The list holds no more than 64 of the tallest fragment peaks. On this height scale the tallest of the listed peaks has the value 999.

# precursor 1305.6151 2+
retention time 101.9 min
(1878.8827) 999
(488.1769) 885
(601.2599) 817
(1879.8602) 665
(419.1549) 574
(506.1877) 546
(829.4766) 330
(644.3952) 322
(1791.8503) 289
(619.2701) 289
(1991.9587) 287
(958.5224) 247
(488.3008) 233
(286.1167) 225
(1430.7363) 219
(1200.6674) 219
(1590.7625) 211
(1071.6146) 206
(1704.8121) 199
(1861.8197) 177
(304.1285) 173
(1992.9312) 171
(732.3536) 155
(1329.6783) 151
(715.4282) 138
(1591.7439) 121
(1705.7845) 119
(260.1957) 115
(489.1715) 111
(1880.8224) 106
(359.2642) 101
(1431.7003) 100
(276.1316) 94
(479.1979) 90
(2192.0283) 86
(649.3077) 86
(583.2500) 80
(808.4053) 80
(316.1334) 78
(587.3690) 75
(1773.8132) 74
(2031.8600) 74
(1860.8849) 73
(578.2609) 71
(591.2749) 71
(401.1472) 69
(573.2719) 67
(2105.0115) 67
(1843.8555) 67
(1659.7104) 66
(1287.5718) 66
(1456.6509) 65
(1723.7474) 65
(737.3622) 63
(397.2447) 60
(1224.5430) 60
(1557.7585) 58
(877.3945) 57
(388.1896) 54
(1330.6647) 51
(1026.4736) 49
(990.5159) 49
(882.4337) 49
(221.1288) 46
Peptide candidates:
1. (ac)-NFDSLISSNC(cam)TEELENAGVEVLK, 0.90
Precursor mass error: -0.4 ppm; Matched intensity: 72%; Cleavages seen: 19 of 22; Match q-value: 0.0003; Protein match: Glutathione reductase, mitochondrial (Gsr, P47791); Protein positions: 247-269; Protein's organism: Mus musculus
Peak identities: y2 at 260.1957 | y3 at 359.2642 | y4 at 488.3008 | y5 at 587.3690 | y6 at 644.3952 | y7 at 715.4282 | y8 at 829.4766 | y9 at 958.5224 | y10 at 1071.6146 | y12 at 1329.6783 | y13 at 1430.7363 | y14 at 1590.7625 | y15 at 1704.8121 | y16 at 1791.8503 | y17 at 1878.8827 | y18 at 1991.9587 | y19 at 2105.0115 | b2 at 304.1285 | b3 at 419.1549 | b4 at 506.1877 | b5 at 619.2701 | b6 at 732.3536 | y16-H2O at 1773.8132 | y17-H2O at 1860.8849 | y17-NH3 at 1861.8197 | b2-H2O at 286.1167 | b3-H2O at 401.1472 | b4-H2O at 488.1769 | b5-H2O at 601.2599 | a2 at 276.1316 | a5 at 591.2749

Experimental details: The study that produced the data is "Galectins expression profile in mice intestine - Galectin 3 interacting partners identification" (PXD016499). Organism of origin: Mus musculus. Sample details: strain: C57BL/6; material: jejunum enterocytes. Proteolysis: trypsin. Method used for fragmentation: HCD.